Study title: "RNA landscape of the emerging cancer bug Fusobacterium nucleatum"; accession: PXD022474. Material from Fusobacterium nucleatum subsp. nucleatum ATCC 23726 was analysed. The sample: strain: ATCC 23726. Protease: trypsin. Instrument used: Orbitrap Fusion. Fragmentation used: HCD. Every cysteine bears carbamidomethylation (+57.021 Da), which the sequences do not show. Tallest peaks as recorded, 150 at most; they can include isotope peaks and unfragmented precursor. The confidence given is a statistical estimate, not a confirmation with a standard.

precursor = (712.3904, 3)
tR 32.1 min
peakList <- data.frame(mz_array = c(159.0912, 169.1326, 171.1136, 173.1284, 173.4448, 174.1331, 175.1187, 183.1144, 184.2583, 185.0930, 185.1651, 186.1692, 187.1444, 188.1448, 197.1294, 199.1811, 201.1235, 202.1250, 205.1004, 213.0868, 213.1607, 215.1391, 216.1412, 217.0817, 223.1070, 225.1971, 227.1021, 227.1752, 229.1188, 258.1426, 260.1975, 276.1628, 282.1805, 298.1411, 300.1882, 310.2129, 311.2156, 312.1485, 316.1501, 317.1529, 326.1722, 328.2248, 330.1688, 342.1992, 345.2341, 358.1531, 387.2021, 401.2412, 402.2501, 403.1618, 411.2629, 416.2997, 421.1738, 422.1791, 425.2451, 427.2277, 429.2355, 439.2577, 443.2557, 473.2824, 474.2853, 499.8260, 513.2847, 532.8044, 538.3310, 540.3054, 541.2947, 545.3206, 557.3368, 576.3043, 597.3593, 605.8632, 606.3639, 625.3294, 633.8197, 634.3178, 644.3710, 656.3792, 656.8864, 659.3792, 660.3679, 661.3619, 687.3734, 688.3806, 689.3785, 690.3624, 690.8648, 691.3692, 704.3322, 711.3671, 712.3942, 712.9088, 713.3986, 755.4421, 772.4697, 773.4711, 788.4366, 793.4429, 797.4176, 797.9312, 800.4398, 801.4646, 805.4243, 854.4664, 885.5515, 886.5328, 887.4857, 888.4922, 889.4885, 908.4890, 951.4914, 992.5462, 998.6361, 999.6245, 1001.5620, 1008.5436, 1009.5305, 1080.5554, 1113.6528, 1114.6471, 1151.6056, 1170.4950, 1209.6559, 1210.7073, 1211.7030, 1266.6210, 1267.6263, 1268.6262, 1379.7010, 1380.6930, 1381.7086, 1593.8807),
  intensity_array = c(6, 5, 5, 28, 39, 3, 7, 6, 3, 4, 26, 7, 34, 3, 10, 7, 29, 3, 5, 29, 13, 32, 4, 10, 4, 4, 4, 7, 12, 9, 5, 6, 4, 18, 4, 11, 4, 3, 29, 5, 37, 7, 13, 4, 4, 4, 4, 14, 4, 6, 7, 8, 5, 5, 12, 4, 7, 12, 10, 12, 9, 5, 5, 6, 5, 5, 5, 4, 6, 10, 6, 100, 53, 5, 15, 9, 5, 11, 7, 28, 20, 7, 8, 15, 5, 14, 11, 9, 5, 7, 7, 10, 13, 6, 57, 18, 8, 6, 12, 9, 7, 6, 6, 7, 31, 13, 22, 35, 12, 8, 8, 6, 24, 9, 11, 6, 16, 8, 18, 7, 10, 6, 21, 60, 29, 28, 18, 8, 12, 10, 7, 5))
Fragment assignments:
y6	660.3679
y7	788.4366
y9	1080.5554
y10	1151.6056
y10²⁺	576.3043
y11	1266.6210
y11²⁺	633.8197
y12	1379.7010
y12²⁺	690.3624
y14²⁺	797.4176
b2	201.1235
b3	316.1501
b4	429.2355
y2-H2O	258.1426
y18-H2O²⁺	1009.5305
b2-H2O	183.1144
b3-H2O	298.1411
a2	173.1284
a4	401.2412
IIT-H2O internal	310.2129
IIT internal	328.2248
TDI internal	330.1688
a2 isotope	174.1331
b2 isotope	202.1250
IIT-H2O internal isotope	311.2156
b3 isotope	317.1529
y11²⁺ isotope	634.3178
y12²⁺ isotope	690.8648
y12²⁺ 2nd isotope	691.3692
y11 isotope	1267.6263
y11 2nd isotope	1268.6262
y12 isotope	1380.6930
Suggested sequence: VTDIITLLN(deam)AEYKGEVVEK
ID confidence: almost certain
Mods: deamidation on N9; Calculated monoisotopic mass: 2134.1409 Da; Share of listed intensity explained: 25%; Bonds covered: 10 of 18; Source protein: UDP-3-O-acylglucosamine N-acyltransferase (lpxD, Q8R6D9); Precursor neutral mass: 2134.149 Da; Stretches of unproven order: V1-T2, T6-L7, E11-Y12, G14-K19